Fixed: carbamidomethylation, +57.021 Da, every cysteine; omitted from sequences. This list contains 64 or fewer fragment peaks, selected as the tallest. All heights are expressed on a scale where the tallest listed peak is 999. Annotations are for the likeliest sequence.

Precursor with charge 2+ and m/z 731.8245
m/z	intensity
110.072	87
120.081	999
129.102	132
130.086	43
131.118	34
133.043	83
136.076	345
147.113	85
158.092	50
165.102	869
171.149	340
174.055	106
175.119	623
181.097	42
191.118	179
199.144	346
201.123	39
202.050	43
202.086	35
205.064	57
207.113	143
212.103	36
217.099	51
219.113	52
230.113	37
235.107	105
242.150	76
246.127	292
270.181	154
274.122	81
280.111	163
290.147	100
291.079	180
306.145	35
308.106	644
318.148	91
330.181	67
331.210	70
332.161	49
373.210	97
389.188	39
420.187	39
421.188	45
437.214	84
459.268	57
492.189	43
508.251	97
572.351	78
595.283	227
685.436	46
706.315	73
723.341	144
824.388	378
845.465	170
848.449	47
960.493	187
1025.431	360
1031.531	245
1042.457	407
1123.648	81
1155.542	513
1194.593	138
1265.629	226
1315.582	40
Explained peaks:
- y1 +R, 175.119
- y2 +D, 290.147
- y3 +F, 437.214
- y4 +A, 508.251
- y5 +S, 595.283
- y6 +Q, 723.341
- y7 +T, 824.388
- y8 +W[+31.9898], 1042.457
- y9 +I, 1155.542
- y10 +C, 1315.582
- b2 +FC, 308.106
- b3 +I, 421.188
- y1-NH3, 158.092
- y3-NH3, 420.187
- y6-NH3, 706.315
- y8-NH3, 1025.431
- a2, 280.111
- internal AF-CO, 191.118
- internal TQ-H2O, 212.103
- internal AF, 219.113
- internal TQ, 230.113
- internal CI-CO, 246.127
- internal CI, 274.122
- internal SAF, 306.145
- internal IW[+31.9898], 332.161
- internal CIW[+31.9898], 492.189
- F immonium, 120.081
- C(cam) immonium, 133.043
Proposed sequence: FCIW[+31.9898]TQSAFDR [0.90]
Mods: dioxidation on W4; Formula: C65H91N17O20S; Calculated monoisotopic mass: 1461.6347 Da; Intensity explained: 54%; Cleavages seen: 10 of 10; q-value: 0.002; Protein: LOW QUALITY PROTEIN: 60S ribosomal protein L4 (LOC118281114, A0A9R0F2P5); Taxon: Spodoptera frugiperda; Measured neutral mass: 1461.634 Da; Order not shown by the fragments: none

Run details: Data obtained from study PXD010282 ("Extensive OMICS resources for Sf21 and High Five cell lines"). The study's record names Spodoptera frugiperda and Trichoplusia ni. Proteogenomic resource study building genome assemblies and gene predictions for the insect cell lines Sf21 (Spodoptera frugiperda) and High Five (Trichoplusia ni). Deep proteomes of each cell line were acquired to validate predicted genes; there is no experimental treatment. The sample: strain: Sf21; material: cells; extract: tryptic peptides, high pH reversed-phase prefractionated; method: MaxQuant Andromeda peak list, HCD FTMS. The enzyme used for digestion was trypsin. Fragment peaks have been charge-reduced to 1+ wherever their charge could be determined.